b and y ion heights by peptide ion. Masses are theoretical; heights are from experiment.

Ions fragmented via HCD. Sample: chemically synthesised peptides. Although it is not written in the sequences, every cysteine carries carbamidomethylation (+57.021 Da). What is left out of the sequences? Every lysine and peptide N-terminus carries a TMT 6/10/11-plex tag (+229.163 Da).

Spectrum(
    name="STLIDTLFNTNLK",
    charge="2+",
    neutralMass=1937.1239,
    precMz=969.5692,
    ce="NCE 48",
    mz_array=np.array([317.202, 376.276, 418.250, 489.360, 531.334, 603.403, 644.418, 704.450, 759.445, 818.493, 860.493, 973.577]),
    intensity_array=np.array([590, 410, 1000, 180, 780, 110, 210, 70, 860, 40, 210, 80]),
    assignment=["b1+", "y1+", "b2+", "y2+", "b3+", "y3+", "b4+", "y4+", "b5+", "y5+", "b6+", "b7+"]
)

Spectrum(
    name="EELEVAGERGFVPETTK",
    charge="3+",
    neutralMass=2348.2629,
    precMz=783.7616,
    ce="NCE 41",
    mz_array=np.array([359.213, 376.276, 402.737, 452.271, 477.323, 488.255, 578.371, 601.339, 621.830, 632.367, 650.341, 696.888, 707.414, 723.875, 725.399, 730.382, 760.917, 773.409, 804.466, 810.451, 821.936, 829.450, 874.973, 886.457, 900.488, 903.535, 931.515, 936.981, 957.509, 987.505, 996.036, 1050.603, 1086.552, 1107.625, 1446.743]),
    intensity_array=np.array([860, 900, 120, 10, 430, 980, 600, 390, 150, 140, 150, 10, 160, 120, 30, 1000, 60, 80, 1000, 110, 20, 460, 40, 70, 310, 90, 60, 30, 150, 30, 60, 20, 140, 70, 20]),
    assignment=["b1+", "y1+", "y5++", "y6++", "y2+", "b2+", "y3+", "b3+", "b9++", "y9++", "b10++", "y10++", "y4+", "b11++", "y11++", "b4+", "y12++", "b12++", "y5+", "y13++", "b13++", "b5+", "y14++", "b14++", "b6+", "y6+", "y15++", "b15++", "b7+", "b16++", "y16++", "y7+", "b8+", "y8+", "b11+"]
)

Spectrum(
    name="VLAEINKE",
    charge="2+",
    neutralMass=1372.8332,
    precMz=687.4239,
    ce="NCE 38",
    mz_array=np.array([329.239, 431.248, 442.323, 505.318, 513.360, 613.897, 619.361, 642.402, 732.445, 755.486, 861.488, 869.529, 932.525, 1045.609]),
    intensity_array=np.array([1000, 60, 550, 230, 350, 210, 470, 610, 380, 260, 210, 140, 370, 550]),
    assignment=["b1+", "y5++", "b2+", "y2+", "b3+", "b7++", "y3+", "b4+", "y4+", "b5+", "y5+", "b6+", "y6+", "y7+"]
)

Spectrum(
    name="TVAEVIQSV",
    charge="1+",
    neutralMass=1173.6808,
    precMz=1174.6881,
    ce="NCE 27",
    mz_array=np.array([331.218, 333.177, 430.286, 501.323, 630.366, 729.434, 842.518, 844.477, 970.577, 1057.609]),
    intensity_array=np.array([80, 20, 190, 170, 550, 1000, 980, 10, 670, 310]),
    assignment=["b1+", "y3+", "b2+", "b3+", "b4+", "b5+", "b6+", "y8+", "b7+", "b8+"]
)

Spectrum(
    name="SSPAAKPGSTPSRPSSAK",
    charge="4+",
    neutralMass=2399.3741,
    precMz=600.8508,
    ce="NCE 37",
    mz_array=np.array([317.202, 359.718, 376.276, 404.234, 437.769, 447.313, 467.595, 500.813, 529.811, 534.345, 549.340, 561.658, 572.324, 577.850, 580.335, 586.681, 610.360, 621.377, 623.851, 634.039, 643.361, 652.030, 652.362, 666.390, 671.890, 675.709, 695.400, 700.888, 718.430, 720.417, 763.933, 841.983, 879.517, 915.036, 1400.770]),
    intensity_array=np.array([110, 90, 70, 160, 10, 70, 20, 1000, 60, 110, 20, 410, 80, 50, 30, 90, 70, 200, 30, 10, 80, 20, 100, 280, 260, 20, 180, 960, 560, 30, 100, 20, 20, 10, 40]),
    assignment=["b1+", "y5++", "y1+", "b2+", "y6++", "y2+", "y12+++", "b6++", "y8++", "y3+", "b7++", "b13+++", "b4+", "b8++", "y9++", "y13+++", "y14+++", "y4+", "y10++", "y15+++", "b5+", "b16+++", "y11++", "y16+++", "b10++", "b17+++", "y17+++", "y12++", "y5+", "b11++", "b12++", "b13++", "y13++", "y14++", "y12+"]
)

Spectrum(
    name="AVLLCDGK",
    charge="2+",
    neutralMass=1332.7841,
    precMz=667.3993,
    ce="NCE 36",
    mz_array=np.array([301.207, 376.276, 400.276, 433.297, 513.360, 548.324, 626.444, 708.355, 786.474, 821.439, 901.501, 934.523, 958.523, 1033.591]),
    intensity_array=np.array([580, 110, 680, 1000, 600, 160, 360, 450, 90, 390, 500, 450, 40, 250]),
    assignment=["b1+", "y1+", "b2+", "y2+", "b3+", "y3+", "b4+", "y4+", "b5+", "y5+", "b6+", "y6+", "b7+", "y7+"]
)

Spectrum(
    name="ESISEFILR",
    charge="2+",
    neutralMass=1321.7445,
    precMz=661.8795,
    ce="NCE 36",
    mz_array=np.array([175.119, 288.203, 359.213, 401.287, 446.245, 548.355, 559.329, 646.361, 677.398, 764.430, 775.404, 877.514, 922.472, 964.546, 1035.556, 1148.640]),
    intensity_array=np.array([1000, 114, 386, 68, 250, 386, 227, 205, 45, 114, 795, 91, 773, 341, 318, 136]),
    assignment=["y1+", "y2+", "b1+", "y3+", "b2+", "y4+", "b3+", "b4+", "y5+", "y6+", "b5+", "y7+", "b6+", "y8+", "b7+", "b8+"]
)

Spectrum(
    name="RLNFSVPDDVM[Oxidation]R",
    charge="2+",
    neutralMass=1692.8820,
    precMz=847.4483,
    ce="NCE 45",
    mz_array=np.array([175.119, 386.271, 421.223, 473.787, 499.355, 579.827, 613.398, 637.341, 760.467, 847.499, 946.567, 1158.647, 1273.674]),
    intensity_array=np.array([1000, 260, 50, 60, 60, 60, 80, 180, 70, 230, 110, 300, 360]),
    assignment=["y1+", "b1+", "y3+", "b6++", "b2+", "b8++", "b3+", "b9++", "b4+", "b5+", "b6+", "b8+", "b9+"]
)